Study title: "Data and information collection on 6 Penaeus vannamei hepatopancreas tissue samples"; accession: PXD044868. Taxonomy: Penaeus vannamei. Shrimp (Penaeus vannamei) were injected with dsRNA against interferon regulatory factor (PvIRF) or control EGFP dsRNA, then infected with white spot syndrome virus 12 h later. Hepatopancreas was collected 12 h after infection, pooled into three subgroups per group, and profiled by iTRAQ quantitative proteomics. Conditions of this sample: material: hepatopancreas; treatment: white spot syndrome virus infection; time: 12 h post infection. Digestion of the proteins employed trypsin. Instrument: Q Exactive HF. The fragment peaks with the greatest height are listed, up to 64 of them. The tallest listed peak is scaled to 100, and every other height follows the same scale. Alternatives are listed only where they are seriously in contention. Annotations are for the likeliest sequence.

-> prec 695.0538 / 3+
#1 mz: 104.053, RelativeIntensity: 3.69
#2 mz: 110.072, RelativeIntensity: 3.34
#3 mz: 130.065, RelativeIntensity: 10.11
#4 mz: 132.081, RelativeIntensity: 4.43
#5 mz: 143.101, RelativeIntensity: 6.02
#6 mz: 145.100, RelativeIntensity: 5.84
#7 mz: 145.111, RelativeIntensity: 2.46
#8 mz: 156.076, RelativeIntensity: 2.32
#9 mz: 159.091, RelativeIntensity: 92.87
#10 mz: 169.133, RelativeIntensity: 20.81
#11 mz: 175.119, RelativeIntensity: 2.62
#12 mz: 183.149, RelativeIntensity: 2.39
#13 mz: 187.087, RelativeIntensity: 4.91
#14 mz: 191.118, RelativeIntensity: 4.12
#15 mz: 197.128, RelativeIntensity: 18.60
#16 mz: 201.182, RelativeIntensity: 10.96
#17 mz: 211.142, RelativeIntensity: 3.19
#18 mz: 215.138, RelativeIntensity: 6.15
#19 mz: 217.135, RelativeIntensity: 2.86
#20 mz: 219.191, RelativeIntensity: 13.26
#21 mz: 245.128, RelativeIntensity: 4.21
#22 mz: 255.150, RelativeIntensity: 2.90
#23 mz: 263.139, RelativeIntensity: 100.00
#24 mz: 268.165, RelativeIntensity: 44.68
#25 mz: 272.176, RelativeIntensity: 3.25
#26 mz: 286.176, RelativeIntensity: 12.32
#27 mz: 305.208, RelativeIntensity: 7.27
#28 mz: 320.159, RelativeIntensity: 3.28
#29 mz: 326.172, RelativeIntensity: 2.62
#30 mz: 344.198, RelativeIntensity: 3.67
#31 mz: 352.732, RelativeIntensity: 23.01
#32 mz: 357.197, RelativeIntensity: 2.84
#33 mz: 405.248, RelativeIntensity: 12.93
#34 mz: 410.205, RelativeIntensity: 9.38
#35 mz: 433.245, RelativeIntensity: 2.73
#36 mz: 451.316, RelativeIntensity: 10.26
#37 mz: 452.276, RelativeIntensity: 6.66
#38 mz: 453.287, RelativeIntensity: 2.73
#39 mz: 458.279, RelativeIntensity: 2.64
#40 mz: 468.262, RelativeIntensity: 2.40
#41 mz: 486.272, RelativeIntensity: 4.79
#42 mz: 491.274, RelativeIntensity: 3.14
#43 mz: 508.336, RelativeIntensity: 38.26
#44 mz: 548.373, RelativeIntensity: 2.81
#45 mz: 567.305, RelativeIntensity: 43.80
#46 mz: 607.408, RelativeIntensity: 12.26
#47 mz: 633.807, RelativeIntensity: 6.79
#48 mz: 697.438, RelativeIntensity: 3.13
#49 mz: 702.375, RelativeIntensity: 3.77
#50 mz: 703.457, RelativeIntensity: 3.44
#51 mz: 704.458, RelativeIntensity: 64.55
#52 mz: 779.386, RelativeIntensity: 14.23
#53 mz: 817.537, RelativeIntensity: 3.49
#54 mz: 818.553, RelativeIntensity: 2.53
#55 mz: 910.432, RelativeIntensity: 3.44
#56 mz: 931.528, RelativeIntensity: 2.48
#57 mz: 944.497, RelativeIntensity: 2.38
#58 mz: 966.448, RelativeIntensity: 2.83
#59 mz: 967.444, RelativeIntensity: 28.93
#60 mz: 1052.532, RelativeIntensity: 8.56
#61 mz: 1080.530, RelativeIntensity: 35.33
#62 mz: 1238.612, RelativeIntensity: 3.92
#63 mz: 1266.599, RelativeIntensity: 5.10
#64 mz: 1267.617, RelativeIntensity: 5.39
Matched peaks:
- 159.09: immonium W
- 704.46: y4
- 567.31: b2
- 508.34: y2
- 1080.53: b7
- 967.44: b6
- 352.73: y4 2+
- 169.13: PV-CO internal
- 197.13: PV internal
- 779.39: b4
- 607.41: y3
- 451.32: y1
- 1052.53: a7
- 452.28: b1
- 1266.60: b8
- 1238.61: a8
- 104.05: immonium M
- 817.54: y5
- 910.43: b5
- 211.14: LP internal
- 183.15: LP-CO internal
Best match: (itraq8)-FDPDMGLWLPVGK(itraq8) [very strong, 99%]
Modified residues: an iTRAQ 8-plex tag on the N-terminus and an iTRAQ 8-plex tag on K13 | Molecular formula: C84[13C]14H151N21[15N]2O24S | Monoisotopic mass: 2082.1433 Da | Matched intensity: 56% | Bond coverage: 11 of 12 | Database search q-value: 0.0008 | From protein: Projectin (C7M84_009914, A0A423T5F8) | Position in protein: 973-985 | Organism: Penaeus vannamei